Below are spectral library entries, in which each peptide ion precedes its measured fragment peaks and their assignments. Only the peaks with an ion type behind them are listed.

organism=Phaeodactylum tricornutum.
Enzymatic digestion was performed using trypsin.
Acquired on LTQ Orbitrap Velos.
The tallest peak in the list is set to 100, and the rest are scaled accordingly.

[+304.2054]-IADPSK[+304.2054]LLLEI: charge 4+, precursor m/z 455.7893
102.055 ... 12 (imm(E))
132.102 ... 40 (y1)
187.071 ... 13 (int. AD)
199.180 ... 9 (int. LL-CO)
227.175 ... 15 (int. LL)
243.134 ... 73 (y2-H2O)
261.144 ... 11 (y2)
305.210 ... 41 (whole tag)
356.217 ... 5 (y3-H2O)
374.228 ... 6 (y3)
418.294 ... 58 (b1)
489.330 ... 17 (b2)
599.379 ... 10 (int. PSK[+304.2054]-H2O)
601.870 ... 6 (b6-H2O(2+))
604.358 ... 53 (b3)
608.893 ... 11 (y8(2+))
610.873 ... 100 (b6(2+))
617.390 ... 11 (int. PSK[+304.2054])
667.415 ... 70 (b7(2+))
723.957 ... 25 (b8(2+))
730.472 ... 11 (int. PSK[+304.2054]L)
843.556 ... 7 (int. PSK[+304.2054]LL)
Probability: 0.99

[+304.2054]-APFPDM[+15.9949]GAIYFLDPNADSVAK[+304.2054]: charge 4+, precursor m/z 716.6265
136.076 ... 23 (imm(Y))
212.103 ... 11 (int. PN)
277.154 ... 5 (int. IY)
283.141 ... 14 (int. PNA)
305.209 ... 11 (whole tag)
311.140 ... 11 (int. YF)
360.123 ... 9 (int. PDM[+15.9949])
376.185 ... 6 (int. FLD)
376.247 ... 57 (b1)
398.167 ... 22 (int. DPNA)
434.287 ... 29 (y1-NH3)
451.316 ... 46 (y1)
488.180 ... 11 (int. PDM[+15.9949]GA)
522.352 ... 100 (y2)
539.251 ... 9 (int. YFLD)
544.306 ... 5 (y8-H2O(2+))
553.310 ... 35 (y8(2+))
592.373 ... 7 (a3)
610.818 ... 21 (y9(2+))
620.368 ... 68 (b3)
708.452 ... 24 (y4)
823.483 ... 22 (y5)
832.447 ... 11 (b5)
894.511 ... 7 (y6)
1105.614 ... 19 (y8)
1107.538 ... 30 (b8)
1220.636 ... 27 (b9)
Probability: 0.99